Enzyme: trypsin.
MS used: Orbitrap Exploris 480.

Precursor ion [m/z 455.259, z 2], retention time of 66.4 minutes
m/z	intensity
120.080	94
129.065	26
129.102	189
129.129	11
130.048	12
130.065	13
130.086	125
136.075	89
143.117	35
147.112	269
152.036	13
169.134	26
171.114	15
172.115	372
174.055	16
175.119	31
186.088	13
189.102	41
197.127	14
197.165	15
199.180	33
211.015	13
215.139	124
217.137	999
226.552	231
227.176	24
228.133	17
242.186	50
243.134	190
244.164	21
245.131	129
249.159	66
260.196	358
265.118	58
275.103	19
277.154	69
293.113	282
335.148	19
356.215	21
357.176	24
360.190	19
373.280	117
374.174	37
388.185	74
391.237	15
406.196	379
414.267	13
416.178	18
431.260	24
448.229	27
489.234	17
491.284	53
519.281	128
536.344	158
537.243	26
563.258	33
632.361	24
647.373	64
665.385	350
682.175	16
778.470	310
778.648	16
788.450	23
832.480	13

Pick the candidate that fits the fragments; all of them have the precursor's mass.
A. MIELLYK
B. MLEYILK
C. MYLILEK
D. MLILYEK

Result: B, MLEYILK. How many b and y ions does each candidate match? 6 for A, 8 for B, 2 for C and 4 for D.

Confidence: 99%
Ion assignments: 217.137 (a2) | 406.196 (int. LEY) | 260.196 (y2) | 665.385 (y5) | 778.470 (y6) | 293.113 (int. EY) | 147.112 (y1) | 243.134 (int. LE) | 129.102 (y1-H2O) | 536.344 (y4) | 245.131 (b2) | 519.281 (int. LEYI) | 130.086 (y1-NH3) | 215.139 (int. LE-CO) | 373.280 (y3) | 136.075 (Y immonium) | 388.185 (int. LEY-H2O) | 277.154 (int. YI) | 249.159 (int. YI-CO) | 647.373 (y5-H2O) | 265.118 (int. EY-CO) | 242.186 (y2-H2O) | 374.174 (b3) | 199.180 (int. IL-CO) | 227.176 (int. IL) | 275.103 (int. EY-H2O)